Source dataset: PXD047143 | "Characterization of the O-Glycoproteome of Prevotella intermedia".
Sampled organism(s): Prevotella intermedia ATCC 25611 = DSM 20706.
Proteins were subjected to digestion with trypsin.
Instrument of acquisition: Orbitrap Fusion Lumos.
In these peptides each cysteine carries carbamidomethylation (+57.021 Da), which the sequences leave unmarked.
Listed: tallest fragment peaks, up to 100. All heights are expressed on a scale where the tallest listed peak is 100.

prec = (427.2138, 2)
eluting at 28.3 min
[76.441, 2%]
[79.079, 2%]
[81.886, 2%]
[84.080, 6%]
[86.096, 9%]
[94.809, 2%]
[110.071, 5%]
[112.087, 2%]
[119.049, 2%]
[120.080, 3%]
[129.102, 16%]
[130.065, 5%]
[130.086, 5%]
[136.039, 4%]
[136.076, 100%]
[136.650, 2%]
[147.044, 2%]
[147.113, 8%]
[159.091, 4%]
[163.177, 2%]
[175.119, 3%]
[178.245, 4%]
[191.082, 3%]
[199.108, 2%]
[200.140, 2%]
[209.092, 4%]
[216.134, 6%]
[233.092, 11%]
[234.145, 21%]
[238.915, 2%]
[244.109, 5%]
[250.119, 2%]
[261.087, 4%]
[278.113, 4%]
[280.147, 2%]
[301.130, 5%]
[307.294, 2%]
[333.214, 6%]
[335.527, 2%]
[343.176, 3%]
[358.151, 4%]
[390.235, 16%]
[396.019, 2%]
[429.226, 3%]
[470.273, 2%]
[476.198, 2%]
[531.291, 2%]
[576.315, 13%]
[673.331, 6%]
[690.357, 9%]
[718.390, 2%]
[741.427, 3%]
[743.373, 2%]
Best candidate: YNWGVSK, probability 99%
Calculated monoisotopic mass: 852.4130 Da; Explained intensity: 72%; Bonds covered: 6 of 6; Measured neutral mass: 852.413 Da; Stretches of unproven order: none
Fragment matches: imm Y = 136.076; y2 = 234.145; y4 = 390.235; y1-18 = 129.102; y5 = 576.315; y6 = 690.357; y1 = 147.113; y6-17 = 673.331; imm K-17 = 84.080; y2-18 = 216.134; y3 = 333.214; y1-17 = 130.086; int(NW) = 301.130; int(WG) = 244.109; int(NWG) = 358.151; b2 = 278.113; b2-17 = 261.087; imm W = 159.091; int(WGV) = 343.176; a2 = 250.119; y5-17^2+ = 280.147